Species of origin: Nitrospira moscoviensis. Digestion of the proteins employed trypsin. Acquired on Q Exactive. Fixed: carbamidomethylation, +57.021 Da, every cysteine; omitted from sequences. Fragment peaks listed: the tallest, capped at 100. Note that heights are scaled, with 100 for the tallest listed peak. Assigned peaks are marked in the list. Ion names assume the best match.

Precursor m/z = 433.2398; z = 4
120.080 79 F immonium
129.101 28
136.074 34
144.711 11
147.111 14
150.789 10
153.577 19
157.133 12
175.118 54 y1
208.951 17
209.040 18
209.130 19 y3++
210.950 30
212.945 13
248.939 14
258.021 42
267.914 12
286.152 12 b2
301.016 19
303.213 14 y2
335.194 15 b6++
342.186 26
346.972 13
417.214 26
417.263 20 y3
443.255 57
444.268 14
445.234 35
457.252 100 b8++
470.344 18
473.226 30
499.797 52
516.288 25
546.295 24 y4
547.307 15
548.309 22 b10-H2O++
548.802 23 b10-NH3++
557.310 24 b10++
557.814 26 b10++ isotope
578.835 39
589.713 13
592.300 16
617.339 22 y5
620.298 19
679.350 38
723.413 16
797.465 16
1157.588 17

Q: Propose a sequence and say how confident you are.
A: REGGLRPFISAENKR 99%
Further peaks fit a co-eluting peptide: RANMFYVNQR, 3+, precursor 433.55. Ions: 342.19 -> b3; 473.23 -> b4; 516.29 -> y4; 620.30 -> b5; 679.35 -> y5